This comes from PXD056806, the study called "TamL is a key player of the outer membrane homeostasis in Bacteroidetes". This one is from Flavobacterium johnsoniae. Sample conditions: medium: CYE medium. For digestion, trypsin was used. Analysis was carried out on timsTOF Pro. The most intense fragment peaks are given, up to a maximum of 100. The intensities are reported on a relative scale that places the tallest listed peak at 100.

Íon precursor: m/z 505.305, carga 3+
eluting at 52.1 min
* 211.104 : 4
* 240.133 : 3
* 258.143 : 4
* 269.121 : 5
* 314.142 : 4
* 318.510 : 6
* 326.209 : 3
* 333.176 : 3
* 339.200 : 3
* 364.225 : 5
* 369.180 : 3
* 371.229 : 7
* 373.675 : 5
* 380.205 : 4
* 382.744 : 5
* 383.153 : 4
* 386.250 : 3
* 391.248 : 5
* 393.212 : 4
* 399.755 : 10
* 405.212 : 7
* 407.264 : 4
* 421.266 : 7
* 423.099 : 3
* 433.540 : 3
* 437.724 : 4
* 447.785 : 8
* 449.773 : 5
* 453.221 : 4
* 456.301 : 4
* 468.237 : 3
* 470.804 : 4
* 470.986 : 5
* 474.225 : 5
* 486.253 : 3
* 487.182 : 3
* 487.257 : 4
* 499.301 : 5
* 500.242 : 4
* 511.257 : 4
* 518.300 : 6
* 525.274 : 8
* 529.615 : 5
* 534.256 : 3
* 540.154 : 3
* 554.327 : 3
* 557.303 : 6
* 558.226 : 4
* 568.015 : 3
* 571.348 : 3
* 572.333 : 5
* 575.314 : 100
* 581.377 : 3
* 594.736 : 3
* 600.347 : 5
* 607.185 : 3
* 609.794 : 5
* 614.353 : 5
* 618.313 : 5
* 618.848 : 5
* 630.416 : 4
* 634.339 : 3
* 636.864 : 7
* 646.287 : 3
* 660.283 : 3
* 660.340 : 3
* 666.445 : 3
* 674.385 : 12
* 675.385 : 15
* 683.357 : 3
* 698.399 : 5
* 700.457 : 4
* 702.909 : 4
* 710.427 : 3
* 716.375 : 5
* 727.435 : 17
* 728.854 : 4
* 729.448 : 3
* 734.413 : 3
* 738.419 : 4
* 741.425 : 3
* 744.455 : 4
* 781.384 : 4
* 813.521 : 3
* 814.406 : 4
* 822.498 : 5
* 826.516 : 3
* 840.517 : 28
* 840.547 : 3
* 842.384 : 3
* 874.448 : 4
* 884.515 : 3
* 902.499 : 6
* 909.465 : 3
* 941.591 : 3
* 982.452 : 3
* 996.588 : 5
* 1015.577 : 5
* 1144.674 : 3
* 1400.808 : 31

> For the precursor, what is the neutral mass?
The neutral mass is 1512.893 Da, from (m/z − 1.00728) × 3.

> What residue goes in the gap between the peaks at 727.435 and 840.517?
Gap: 113.082 | Match: leucine or isoleucine (L/I) | Residue mass: 113.084

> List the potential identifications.
IKEKLDLVGLTER
Probability correct: 99%

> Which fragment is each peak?
y3+ = 405.21; y4+ = 518.30; y5+ = 575.31; y6+ = 674.39; y8+ = 902.50; y9+ = 1015.58; y10++ = 572.33; y11++ = 636.86; y12+ = 1400.81; b3+ = 371.23; b6+ = 727.44; b6++ = 364.23; b7+ = 840.52; y5-H2O+ = 557.30; b7-H2O+ = 822.50; precursor-H2O+++ = 499.30; internal KE-H2O = 240.13; internal KE = 258.14; internal EKLD = 486.25

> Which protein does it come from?
ABC transporter related (Fjoh_4932, A5FA38), residues 110 to 122.